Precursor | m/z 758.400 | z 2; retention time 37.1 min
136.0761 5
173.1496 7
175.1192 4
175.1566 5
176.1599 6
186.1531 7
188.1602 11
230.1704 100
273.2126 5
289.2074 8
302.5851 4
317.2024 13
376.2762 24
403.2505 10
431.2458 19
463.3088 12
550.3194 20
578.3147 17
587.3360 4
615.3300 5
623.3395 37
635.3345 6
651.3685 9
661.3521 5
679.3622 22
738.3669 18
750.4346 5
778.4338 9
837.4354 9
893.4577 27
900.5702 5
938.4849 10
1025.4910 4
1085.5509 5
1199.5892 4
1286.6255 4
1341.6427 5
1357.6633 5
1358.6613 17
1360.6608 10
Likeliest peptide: (tmt)-SNFTVDC(cam)SK(tmt)
Posterior probability: 99%
Theoretical neutral mass: 1514.7805 Da
Explained intensity: 76%
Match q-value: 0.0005
Protein match: Filamin-A (Flna, Q8BTM8)
Residues: 2576-2584
Species: Mus musculus
Order taken from the database: none
Interpreted peaks: whole tag (230.1704); a1 (289.2074); b1 (317.2024); y1 (376.2762); a2 (403.2505); b2 (431.2458); y2 (463.3088); a3 (550.3194); b3 (578.3147); y3 (623.3395); a4 (651.3685); b4-H2O (661.3521); b4 (679.3622); y4 (738.3669); a5 (750.4346); b5 (778.4338); y5 (837.4354); b6 (893.4577); y6 (938.4849); y7 (1085.5509); y8 (1199.5892)

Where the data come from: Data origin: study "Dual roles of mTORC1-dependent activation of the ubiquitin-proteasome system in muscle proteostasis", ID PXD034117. Sample organism: Mus musculus. The sample: material: skeletal muscle. Proteins were digested with trypsin. Measured on Q Exactive HF.